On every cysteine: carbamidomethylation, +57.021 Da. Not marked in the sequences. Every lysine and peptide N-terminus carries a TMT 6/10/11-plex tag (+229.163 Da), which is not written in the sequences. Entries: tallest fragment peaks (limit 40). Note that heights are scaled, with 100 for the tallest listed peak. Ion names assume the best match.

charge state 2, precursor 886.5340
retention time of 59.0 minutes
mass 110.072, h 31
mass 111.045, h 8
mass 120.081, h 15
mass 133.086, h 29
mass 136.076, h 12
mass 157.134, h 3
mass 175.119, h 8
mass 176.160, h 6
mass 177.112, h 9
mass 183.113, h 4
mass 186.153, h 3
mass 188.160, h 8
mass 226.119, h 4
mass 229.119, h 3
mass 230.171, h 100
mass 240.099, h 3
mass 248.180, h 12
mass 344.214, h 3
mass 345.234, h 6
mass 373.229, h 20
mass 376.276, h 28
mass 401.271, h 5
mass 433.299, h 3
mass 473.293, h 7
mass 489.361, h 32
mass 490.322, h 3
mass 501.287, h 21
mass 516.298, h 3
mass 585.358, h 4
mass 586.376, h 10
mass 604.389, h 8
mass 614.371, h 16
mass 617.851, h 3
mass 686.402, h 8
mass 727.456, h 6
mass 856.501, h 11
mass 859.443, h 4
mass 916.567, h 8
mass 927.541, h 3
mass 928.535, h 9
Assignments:
- y1, 376.276
- y2, 489.361
- y3, 604.389
- y6, 916.567
- b1, 373.229
- b2, 501.287
- b3, 614.371
- b4, 727.456
- b5, 856.501
- b6, 927.541
- a1, 345.234
- a2, 473.293
- a3, 586.376
- tag ion, 230.171
What it could be: {"E(+14.02)QLLEALQDLK": 0.90}
Mods: methylation on E1 | Calculated monoisotopic mass: 1771.0497 Da | Error: +2.1 ppm | Share of listed intensity explained: 58% | Backbone bonds with an ion: 9 of 10 | Organism: Mus musculus | Measured neutral mass: 1771.053 Da

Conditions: Sample from Mus musculus. The sample: strain: C57BL/6 background; material: tibialis anterior muscle; health: mixed: healthy and Duchenne muscular dystrophy models; multiplexed genotypes: wild type, mdx, mdx52 (3 mice each); fraction: IEF fraction 45. The protein sample was treated with trypsin for digestion. Spectra were recorded on Q Exactive using HCD fragmentation.